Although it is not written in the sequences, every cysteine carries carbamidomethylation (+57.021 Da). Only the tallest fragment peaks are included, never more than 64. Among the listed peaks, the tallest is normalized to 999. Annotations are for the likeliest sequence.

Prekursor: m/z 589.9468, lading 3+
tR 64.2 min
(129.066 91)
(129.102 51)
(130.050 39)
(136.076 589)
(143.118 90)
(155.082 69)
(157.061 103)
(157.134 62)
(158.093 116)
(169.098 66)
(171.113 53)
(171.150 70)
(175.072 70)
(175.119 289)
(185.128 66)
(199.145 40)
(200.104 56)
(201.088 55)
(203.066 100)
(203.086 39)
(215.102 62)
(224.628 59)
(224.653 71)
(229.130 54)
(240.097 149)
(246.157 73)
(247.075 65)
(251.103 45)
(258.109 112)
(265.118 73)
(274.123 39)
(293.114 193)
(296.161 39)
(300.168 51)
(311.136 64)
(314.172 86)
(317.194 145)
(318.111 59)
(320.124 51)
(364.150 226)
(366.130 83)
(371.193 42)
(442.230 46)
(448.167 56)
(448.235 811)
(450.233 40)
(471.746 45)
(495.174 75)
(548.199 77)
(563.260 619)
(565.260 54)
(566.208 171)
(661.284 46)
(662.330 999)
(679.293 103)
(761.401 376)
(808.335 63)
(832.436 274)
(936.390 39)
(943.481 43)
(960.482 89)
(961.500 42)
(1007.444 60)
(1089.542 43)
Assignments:
y1 175.119
y2 246.157
y3 317.194
y4 448.235
y5 563.260
y6 662.330
y7 761.401
y8 832.436
y10 1089.542
b2 203.066
b3 366.130
b4 495.174
b5 566.208
b6 679.293
b7 808.335
b8 936.390
b9 1007.444
y1-NH3 158.093
y2-NH3 229.130
y3-NH3 300.168
y9-H2O(2+) 471.746
b5-H2O 548.199
b6-H2O 661.284
a2 175.072
int(AV-CO) 143.118
int(AL-CO) 157.134
int(AV) 171.113
int(VV-CO) 171.150
int(AL) 185.128
int(VV) 199.145
int(QA) 200.104
int(EA) 201.088
int(MA) 203.086
int(VD) 215.102
int(EQ-H2O) 240.097
int(DM) 247.075
int(EQ) 258.109
int(YE-CO) 265.118
int(MAA) 274.123
int(YE) 293.114
int(EAL-H2O) 296.161
int(EAL) 314.172
int(DMA) 318.111
int(YEA) 364.150
int(LEQ) 371.193
int(ALEQ) 442.230
Imm-Y 136.076
Rank 1: SDYEALEQAVVDMAAR
Reliability: 0.99
Precursor error: +2.3 ppm
Share of listed intensity explained: 87%
Bond coverage: 14 of 15
Order not shown by the fragments: S1-D2

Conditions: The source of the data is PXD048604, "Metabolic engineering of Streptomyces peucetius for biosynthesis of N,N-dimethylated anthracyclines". The analysed material came from Streptomyces peucetius subsp. caesius. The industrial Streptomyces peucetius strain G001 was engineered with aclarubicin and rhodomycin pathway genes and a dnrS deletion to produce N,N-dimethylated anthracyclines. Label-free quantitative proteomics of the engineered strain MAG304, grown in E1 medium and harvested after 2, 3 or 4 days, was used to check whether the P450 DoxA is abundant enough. The peptides result from digestion with trypsin. Spectra from Q Exactive HF, fragmentation method HCD.